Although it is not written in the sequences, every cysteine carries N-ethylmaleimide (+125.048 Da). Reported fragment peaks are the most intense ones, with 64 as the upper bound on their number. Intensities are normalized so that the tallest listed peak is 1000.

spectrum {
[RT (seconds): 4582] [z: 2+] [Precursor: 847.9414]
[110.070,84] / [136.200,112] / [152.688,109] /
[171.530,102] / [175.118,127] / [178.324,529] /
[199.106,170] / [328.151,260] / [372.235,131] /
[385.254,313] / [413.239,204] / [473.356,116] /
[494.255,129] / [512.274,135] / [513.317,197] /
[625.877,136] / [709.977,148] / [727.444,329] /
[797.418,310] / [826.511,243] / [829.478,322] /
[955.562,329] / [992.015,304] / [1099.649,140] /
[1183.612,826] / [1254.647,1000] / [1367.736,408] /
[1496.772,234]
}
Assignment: TPELACEVTLQPIR (prob. 0.99)
Mods: only the fixed ones | Calculated monoisotopic mass: 1693.8709 Da | Precursor error: -1.6 ppm | Explained intensity: 67% | Bond coverage: 11 of 13 | Measured neutral mass: 1693.868 Da
Ion assignments: 175.118: y1 | 199.106: b2 | 328.151: b3 | 385.254: y3 | 494.255: b5-H2O | 512.274: b5 | 513.317: y4 | 727.444: y6 | 797.418: y13^2 | 826.511: y7 | 955.562: y8 | 1183.612: y9 | 1254.647: y10 | 1367.736: y11 | 1496.772: y12

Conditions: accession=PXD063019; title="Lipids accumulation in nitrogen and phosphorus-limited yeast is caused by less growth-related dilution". Organisms in this study: Yarrowia lipolytica and Rhodotorula toruloides. Recorded for this sample: strain: IFO0880; material: cells; method: label-free data-dependent acquisition, Orbitrap Fusion Lumos. Enzymatic digestion was performed using trypsin. Fragmentation type: HCD.